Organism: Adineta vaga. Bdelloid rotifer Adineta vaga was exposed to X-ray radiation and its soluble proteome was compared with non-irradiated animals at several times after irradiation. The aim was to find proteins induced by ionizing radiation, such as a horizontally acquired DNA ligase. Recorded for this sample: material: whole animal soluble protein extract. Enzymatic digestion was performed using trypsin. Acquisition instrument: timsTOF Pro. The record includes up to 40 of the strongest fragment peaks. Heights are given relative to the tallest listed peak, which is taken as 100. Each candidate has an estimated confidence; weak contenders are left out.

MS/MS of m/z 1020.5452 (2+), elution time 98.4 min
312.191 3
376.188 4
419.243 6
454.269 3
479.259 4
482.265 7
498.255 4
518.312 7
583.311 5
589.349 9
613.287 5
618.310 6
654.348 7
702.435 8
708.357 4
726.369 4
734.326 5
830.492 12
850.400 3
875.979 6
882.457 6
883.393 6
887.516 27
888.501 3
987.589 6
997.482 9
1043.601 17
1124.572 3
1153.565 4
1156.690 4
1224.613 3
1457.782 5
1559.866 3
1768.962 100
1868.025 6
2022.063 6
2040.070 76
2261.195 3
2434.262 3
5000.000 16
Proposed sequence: DGVPITADDLGVGGALAVLMR (confident, 99%)
PTMs: none | Molecular formula: C88H150N24O29S | Explained intensity: 79% | Bonds covered: 13 of 20 | Residues the ladder does not order: D1-G2, P4-I5, G11-V12, G14-A15, L19-R21
Fragment annotation:
1768.962  y18
2040.070  prec
887.516  y9
1043.601  y11
830.492  y8
997.482  b10
589.349  y5
702.435  y6
518.312  y4
654.348  b7
482.265  b5
1868.025  y19
419.243  y3
875.979  y18-H2O++
613.287  internal PITADD
1457.782  y15
583.311  b6
1153.565  b12
1156.690  y12
498.255  internal PITAD
312.191  internal PIT
454.269  a5